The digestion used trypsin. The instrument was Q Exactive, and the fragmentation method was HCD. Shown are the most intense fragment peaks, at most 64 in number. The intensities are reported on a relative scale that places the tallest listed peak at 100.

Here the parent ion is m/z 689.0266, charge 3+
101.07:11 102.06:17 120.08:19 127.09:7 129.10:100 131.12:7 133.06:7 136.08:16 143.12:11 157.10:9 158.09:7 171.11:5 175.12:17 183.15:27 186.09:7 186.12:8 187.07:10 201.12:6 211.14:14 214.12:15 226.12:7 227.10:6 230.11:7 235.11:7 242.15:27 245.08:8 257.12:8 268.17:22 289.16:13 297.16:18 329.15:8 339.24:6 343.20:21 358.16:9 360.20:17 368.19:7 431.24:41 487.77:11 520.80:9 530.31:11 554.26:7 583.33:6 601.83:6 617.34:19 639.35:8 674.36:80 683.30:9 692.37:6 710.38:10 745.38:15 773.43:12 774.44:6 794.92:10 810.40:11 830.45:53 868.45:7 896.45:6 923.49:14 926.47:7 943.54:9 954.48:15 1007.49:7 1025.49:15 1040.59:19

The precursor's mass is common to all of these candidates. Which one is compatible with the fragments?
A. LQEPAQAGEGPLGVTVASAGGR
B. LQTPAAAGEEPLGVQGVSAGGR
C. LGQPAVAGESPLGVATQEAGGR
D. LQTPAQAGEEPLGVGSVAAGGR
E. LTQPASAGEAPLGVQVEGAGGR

D = LQTPAQAGEEPLGVGSVAAGGR. Matching the b and y ions to the spectrum gives 5 for A, 7 for B, 4 for C, 18 for D and 5 for E.

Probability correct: 99%
Assigned peaks:
- 101.07: immonium Q
- 102.06: immonium E
- 129.10: internal GV-CO
- 143.12: internal LG-CO
- 157.10: internal GV
- 158.09: y_1-NH3
- 171.11: internal LG
- 175.12: y_1
- 183.15: internal PL-CO
- 186.09: internal AGG
- 187.07: internal GE
- 211.14: internal PL
- 214.12: internal GVG
- 227.10: internal EP
- 230.11: internal QT
- 242.15: b_2
- 257.12: internal QAG
- 268.17: internal PLG
- 289.16: y_3
- 297.16: internal PAQ
- 343.20: b_3
- 360.20: y_4
- 368.19: internal PAQA
- 431.24: y_5
- 520.80: y_12++
- 530.31: y_6
- 554.26: internal PAQAGE
- 617.34: y_7
- 639.35: b_6
- 674.36: y_8
- 692.37: b_7-H2O
- 710.38: b_7
- 773.43: y_9
- 830.45: y_10
- 868.45: a_9
- 896.45: b_9
- 943.54: y_11
- 1007.49: b_10-H2O
- 1025.49: b_10
- 1040.59: y_12